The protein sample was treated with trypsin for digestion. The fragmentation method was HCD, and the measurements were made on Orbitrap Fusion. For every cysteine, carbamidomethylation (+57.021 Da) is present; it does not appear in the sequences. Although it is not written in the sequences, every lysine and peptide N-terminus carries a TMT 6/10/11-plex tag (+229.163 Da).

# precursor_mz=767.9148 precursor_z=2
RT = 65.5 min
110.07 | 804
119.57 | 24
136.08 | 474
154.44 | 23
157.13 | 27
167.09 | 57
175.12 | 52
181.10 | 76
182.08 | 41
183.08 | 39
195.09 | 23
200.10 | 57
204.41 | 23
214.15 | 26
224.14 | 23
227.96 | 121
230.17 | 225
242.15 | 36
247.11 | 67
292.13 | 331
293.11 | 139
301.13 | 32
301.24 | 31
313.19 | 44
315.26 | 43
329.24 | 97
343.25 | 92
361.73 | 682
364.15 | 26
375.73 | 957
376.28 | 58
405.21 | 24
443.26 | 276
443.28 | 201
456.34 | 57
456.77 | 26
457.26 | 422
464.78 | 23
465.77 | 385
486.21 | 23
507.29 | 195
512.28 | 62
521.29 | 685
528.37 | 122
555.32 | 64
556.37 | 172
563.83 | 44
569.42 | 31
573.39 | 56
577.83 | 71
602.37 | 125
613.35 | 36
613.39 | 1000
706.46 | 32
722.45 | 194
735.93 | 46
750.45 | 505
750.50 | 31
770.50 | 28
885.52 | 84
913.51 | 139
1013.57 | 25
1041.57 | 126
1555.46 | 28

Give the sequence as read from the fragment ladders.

Precursor m/z = 767.9148, charge = 2+, neutral mass = 1533.815 Da.

Stepping through the b ions from the N-terminus, beginning from a proton (1.007):
b1 329.24: +328.23 = V with the terminal +229.16
b2 443.28: +114.04 = N
b3 556.37: +113.09 = L/I
b4 613.39: +57.02 = G
b5 750.45: +137.06 = H
b6 913.51: +163.06 = Y
b7 1041.57: +128.06 = Q
From the last b ion to the whole peptide (MH+, less water): 475.24 = residues left unassigned

Together the steps give VNLGHYQ[475.24 Da], with each open stretch written as its mass. Each L may be isoleucine.

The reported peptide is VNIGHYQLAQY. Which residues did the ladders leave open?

LAQY accounts for the 475.24 gap (calc. 475.243).
Its calculated mass is 1533.814 Da, and the precursor gives 1533.815.

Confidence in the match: very strong
Annotated peaks: 613.39 [b4] | 375.73 [b5^2] | 110.07 [immonium H] | 521.29 [b7^2] | 750.45 [b5] | 136.08 [immonium Y] | 457.26 [b6^2] | 292.13 [y2-H2O] | 230.17 [whole tag] | 443.28 [b2] | 722.45 [a5] | 556.37 [b3] | 293.11 [y2-NH3] | 913.51 [b6] | 1041.57 [b7] | 528.37 [a3] | 329.24 [b1] | 885.52 [a6] | 577.83 [b8^2] | 512.28 [b7-H2O^2] | 167.09 [GH-CO internal] | 200.10 [AQ internal] | 313.19 [QLA internal] | 182.08 [y1] | 242.15 [QL internal] | 613.35 [b9^2] | 301.13 [HY internal] | 301.24 [a1] | 364.15 [y3-NH3] | 214.15 [QL-CO internal] | 1013.57 [a7] | 405.21 [YQL internal] | 195.09 [GH internal] | 486.21 [GHYQ internal]